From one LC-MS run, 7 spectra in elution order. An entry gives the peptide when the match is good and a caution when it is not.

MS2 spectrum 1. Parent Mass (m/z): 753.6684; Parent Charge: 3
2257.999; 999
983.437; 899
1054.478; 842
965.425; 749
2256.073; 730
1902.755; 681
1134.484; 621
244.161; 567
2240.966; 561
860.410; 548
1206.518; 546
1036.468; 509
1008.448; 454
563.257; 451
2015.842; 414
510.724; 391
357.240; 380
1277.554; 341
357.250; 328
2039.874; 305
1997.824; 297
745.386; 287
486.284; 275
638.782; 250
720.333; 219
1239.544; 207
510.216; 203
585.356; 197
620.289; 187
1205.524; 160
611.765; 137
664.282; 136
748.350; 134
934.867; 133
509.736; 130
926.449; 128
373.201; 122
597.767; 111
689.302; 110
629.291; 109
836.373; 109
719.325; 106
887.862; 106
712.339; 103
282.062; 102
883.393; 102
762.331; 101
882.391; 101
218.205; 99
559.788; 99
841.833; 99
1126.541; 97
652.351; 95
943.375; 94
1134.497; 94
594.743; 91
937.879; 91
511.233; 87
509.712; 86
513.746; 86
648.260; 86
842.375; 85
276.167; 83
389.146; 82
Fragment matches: y2 244.161, internal-FK 276.167, y3 357.250, y6++ 373.201, internal-C[+57.0215]VE 389.146, y4 486.284, y8++ 510.724, b10++ 563.257, y5 585.356, y10-NH3++ 594.743, b11-NH3++ 611.765, b11++ 620.289, y11++ 638.782, y12++ 689.302, b6 719.325, y6 745.386, y13-NH3++ 762.331, y7 860.410, b7 882.391, y15-H2O++ 883.393, b16-NH3++ 943.375, b8-H2O 965.425, b8 983.437, b9-H2O 1036.468, b9 1054.478, y9 1134.497, y10 1205.524, b11 1239.544, b16 1902.755, b17-H2O 1997.824, b17 2015.842
Peptide call: AFKENEYTAANC[+57.0215]DC[+57.0215]VELPK
P(correct): 0.99
Mods: carbamidomethylation on C12 and carbamidomethylation on C14 | Matched intensity: 55% | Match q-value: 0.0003

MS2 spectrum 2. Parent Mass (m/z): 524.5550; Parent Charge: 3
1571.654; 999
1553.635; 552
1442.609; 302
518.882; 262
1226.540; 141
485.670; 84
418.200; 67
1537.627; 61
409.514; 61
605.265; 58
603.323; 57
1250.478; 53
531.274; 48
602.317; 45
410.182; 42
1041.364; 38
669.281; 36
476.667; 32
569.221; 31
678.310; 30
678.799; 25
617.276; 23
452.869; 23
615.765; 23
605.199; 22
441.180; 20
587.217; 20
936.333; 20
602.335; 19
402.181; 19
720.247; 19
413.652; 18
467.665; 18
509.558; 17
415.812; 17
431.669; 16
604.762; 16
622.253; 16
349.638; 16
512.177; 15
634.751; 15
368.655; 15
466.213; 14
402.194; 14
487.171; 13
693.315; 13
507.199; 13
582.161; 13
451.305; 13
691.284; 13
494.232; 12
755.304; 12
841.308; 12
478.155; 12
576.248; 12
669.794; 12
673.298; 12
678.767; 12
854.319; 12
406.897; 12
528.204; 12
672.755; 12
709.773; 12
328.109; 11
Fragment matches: b3-H2O 328.109, y11+++ 409.514, y3 418.200, precursor-NH3+++ 518.882, y4 531.274, y5 602.317, y11-H2O++ 604.762, y11-NH3++ 605.265, y12-H2O++ 669.281, y12-NH3++ 669.794, y12++ 678.310, y6 755.304, b10 1041.364, y11 1226.540, b12-H2O 1250.478, y13 1442.609, precursor 1571.654
Peptide call: ESEPGIGFDALNER with a calcium ion in place of two protons (+37.947 Da) (unlocalised)
P(correct): 0.90

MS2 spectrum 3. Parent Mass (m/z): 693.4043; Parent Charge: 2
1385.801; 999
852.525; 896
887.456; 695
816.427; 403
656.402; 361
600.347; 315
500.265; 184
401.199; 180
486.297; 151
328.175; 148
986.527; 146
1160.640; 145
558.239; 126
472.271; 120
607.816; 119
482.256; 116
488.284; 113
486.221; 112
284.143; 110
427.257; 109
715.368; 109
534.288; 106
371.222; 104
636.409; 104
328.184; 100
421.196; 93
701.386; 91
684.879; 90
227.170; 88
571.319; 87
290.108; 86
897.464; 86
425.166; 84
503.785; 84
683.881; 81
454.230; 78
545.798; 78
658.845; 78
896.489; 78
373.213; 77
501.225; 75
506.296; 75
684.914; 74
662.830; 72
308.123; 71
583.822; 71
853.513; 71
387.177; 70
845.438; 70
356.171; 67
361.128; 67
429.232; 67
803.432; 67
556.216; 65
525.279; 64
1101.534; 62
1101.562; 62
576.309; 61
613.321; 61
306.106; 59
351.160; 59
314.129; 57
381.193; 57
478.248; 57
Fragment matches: b2 227.170, b4 371.222, y3 373.213, y4 486.297, b5 534.288, y11-H2O++ 571.319, b6-H2O 613.321, y6 656.402, precursor-NH3++ 684.879, y8 852.525, precursor 1385.801
Peptide call: LIGSYPVIGIRPT
P(correct): 0.65

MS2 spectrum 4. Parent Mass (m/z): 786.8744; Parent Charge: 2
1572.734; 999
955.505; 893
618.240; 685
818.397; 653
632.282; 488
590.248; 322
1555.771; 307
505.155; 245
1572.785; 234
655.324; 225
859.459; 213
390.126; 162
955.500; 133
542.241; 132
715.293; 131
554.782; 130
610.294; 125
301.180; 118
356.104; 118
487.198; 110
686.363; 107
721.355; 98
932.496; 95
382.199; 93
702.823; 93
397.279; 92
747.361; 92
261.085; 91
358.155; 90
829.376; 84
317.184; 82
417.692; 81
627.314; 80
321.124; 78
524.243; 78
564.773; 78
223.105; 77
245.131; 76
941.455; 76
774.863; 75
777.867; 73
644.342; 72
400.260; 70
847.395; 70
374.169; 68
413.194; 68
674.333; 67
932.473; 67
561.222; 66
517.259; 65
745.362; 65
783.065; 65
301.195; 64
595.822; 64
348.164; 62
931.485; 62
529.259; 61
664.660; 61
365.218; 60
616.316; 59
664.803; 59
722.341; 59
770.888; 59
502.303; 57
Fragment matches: b2 261.085, y3 301.180, b3 390.126, internal-EEDL 487.198, b4 505.155, y5 517.259, a5 590.248, b5 618.240, y6 632.282, internal-PLLDTD 655.324, b6 715.293, y13++ 721.355, y7 745.362, precursor-H2O++ 777.867, b8 941.455, y9 955.505, precursor 1572.734
Peptide call: MEEDLPLLDTDPGK
P(correct): 0.99
Mods: none | Matched intensity: 50% | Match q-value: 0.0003

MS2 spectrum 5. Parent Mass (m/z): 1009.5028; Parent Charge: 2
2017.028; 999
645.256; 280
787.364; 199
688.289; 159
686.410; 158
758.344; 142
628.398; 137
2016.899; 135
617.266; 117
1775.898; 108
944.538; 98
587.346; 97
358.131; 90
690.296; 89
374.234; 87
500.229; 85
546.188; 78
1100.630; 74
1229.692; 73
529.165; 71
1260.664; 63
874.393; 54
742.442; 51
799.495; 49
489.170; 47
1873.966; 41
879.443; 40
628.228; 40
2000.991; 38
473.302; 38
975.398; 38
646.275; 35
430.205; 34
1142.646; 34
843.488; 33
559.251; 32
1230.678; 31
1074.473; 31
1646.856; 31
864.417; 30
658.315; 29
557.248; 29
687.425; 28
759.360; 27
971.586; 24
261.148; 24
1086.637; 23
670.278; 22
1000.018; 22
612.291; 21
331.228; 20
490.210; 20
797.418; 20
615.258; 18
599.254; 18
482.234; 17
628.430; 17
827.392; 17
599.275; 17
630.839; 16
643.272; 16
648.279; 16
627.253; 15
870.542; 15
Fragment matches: y3 331.228, b3 358.131, b4 489.170, b5-NH3 529.165, b5 546.188, a6 617.266, b6-H2O 627.253, b6-NH3 628.228, y6 628.398, y12++ 630.839, b6 645.256, y7 742.442, b7 758.344, y8 843.488, y17-H2O++ 879.443, y9 944.538, b9 975.398, b10 1074.473, y11 1100.630, y12 1260.664, y17 1775.898
Peptide call: [+57.0215]-ANDMGVIC[+57.0215]GVTTNPSLIAK
P(correct): 0.70

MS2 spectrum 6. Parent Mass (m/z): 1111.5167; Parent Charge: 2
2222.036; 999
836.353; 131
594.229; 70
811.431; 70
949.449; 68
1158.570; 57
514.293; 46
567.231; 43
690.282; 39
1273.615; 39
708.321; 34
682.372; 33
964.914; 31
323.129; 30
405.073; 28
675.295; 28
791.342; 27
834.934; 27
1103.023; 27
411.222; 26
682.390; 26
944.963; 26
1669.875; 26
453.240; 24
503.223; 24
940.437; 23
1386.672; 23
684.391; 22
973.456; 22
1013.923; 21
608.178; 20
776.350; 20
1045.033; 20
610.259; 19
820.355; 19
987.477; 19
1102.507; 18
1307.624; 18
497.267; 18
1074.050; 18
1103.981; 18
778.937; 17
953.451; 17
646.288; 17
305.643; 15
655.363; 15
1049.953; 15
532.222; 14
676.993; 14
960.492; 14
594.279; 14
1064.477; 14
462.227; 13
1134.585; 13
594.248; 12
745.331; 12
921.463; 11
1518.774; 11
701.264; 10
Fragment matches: internal-APIE 411.222, y4-NH3 497.267, y4 514.293, b5 594.229, y6 682.390, b6-NH3 690.282, y7 811.431, b7 836.353, b8 949.449, b9 1064.477, precursor-H2O++ 1102.507, precursor-NH3++ 1103.023, y10 1158.570, y11 1273.615, y12 1386.672, precursor 2222.036
Peptide call: GNYC[+57.0215]VIEIDPSYEPAPIER
P(correct): 0.90
Mods: carbamidomethylation on C4 | Matched intensity: 66% | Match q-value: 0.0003

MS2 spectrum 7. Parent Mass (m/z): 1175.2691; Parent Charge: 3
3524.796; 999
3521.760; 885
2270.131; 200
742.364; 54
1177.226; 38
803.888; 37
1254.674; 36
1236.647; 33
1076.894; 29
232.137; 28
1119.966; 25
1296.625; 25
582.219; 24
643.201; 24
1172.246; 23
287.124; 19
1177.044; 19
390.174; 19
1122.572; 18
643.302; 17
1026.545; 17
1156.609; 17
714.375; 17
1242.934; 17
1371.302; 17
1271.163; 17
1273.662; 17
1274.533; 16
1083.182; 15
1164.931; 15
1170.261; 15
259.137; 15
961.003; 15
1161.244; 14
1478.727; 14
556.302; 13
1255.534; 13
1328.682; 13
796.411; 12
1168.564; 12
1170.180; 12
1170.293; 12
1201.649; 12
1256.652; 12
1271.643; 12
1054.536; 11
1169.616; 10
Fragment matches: y2 232.137, a3 259.137, b7 643.302, a8 714.375, b8 742.364, y13++ 803.888, a11 1026.545, b11 1054.536, y31+++ 1122.572, precursor-NH3+++ 1169.616, b13-H2O 1236.647, b13 1254.674, b25++ 1256.652, y23++ 1271.163, y20 2270.131
Peptide call: SAQLGDAVQLASLPPAGDILPNK[+57.0215]TPC[+57.0215]YITGWGR
P(correct): 0.30

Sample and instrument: For digestion, trypsin was used.